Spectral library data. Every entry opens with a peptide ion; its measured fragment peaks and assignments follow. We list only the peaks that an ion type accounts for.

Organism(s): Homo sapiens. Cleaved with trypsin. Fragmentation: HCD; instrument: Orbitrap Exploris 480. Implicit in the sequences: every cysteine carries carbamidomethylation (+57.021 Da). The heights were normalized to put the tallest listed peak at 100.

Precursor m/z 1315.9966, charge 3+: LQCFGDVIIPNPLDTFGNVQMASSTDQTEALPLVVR
(120.081) 6 = Imm-F
(175.119) 21 = y1
(212.103) 11 = internal PN
(242.150) 11 = b2
(274.187) 12 = y2
(310.212) 4 = internal PLV
(326.171) 8 = internal PLD
(373.255) 11 = y3
(385.206) 4 = internal GDVI
(402.181) 11 = b3
(422.238) 5 = internal IPNP
(480.154) 11 = internal CFGD
(537.265) 7 = internal PNPLD
(566.365) 6 = y5-NH3
(583.392) 100 = y5
(696.473) 22 = y6
(721.299) 10 = b6
(767.514) 14 = y7
(803.342) 11 = b7-NH3
(820.364) 25 = b7
(896.556) 17 = y8
(905.451) 5 = a8
(915.432) 6 = b8-H2O
(933.452) 43 = b8
(997.606) 12 = y9
(1028.520) 6 = b9-H2O
(1029.511) 6 = b9-NH3
(1046.531) 16 = b9
(1125.660) 16 = y10
(1240.685) 13 = y11
(1341.737) 17 = y12
(1345.169) 5 = y25++
(1428.774) 20 = y13
(1441.721) 8 = y27-H2O++
(1450.722) 15 = y27++
(1498.740) 7 = y28-NH3++
(1515.803) 38 = y14
(1586.840) 32 = y15
(1717.877) 14 = y16
(1828.928) 6 = y17-NH3
(1845.935) 21 = y17
(2116.058) 8 = y20
Certainty: high, 99%